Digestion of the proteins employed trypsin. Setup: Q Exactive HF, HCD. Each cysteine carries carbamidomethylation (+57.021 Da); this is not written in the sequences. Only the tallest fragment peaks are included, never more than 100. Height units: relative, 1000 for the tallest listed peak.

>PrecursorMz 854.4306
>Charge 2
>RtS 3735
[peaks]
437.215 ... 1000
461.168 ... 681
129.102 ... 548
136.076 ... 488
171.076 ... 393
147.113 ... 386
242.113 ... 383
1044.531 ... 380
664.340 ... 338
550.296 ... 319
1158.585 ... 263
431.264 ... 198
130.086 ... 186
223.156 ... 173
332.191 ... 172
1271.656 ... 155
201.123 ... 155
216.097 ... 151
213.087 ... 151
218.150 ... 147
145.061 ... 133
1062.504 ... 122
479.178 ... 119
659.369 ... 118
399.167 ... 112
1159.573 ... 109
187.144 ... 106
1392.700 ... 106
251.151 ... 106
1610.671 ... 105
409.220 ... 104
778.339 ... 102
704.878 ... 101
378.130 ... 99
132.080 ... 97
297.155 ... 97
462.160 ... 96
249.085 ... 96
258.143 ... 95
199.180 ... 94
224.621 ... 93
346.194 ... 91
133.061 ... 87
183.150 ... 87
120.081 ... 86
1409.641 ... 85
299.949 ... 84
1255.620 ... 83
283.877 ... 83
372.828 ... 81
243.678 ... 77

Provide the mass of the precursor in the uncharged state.
1706.847 Da. Working: subtract the proton mass 1.00728 from the m/z, then multiply by 2.

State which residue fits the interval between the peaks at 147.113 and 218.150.
The step is 71.037; alanine (A) has residue mass 71.037 and matches it.

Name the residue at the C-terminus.
K = lysine.

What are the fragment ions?
147.113 y1 +K, 218.150 y2 +A, 1044.531 y9, 1158.585 y10 +N, 1271.656 y11 +I, 704.878 y12^2+ +H, 437.215 b4, 550.296 b5 +I, 664.340 b6 +N, 1062.504 b9 +PWD, 129.102 y1-H2O, 130.086 y1-NH3, 201.123 y2-NH3, 409.220 a4, 399.167 internal PWD

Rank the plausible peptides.
DAIHINPWDLTDVAK
Reliability: very likely, 90%

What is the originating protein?
Trehalose-6-phosphate phosphatase (SMACR_07606, A0A8S9A197), residues 636 to 650.

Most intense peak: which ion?
The peak at m/z 437.215 is assigned to b4, which represents the first 4 residues (DAIH), charge 1+.

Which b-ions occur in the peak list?
b4, b5, b6 and b9.

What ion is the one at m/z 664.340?
The m/z 664.340 peak is b6, meaning the first 6 residues (DAIHIN), charge 1+.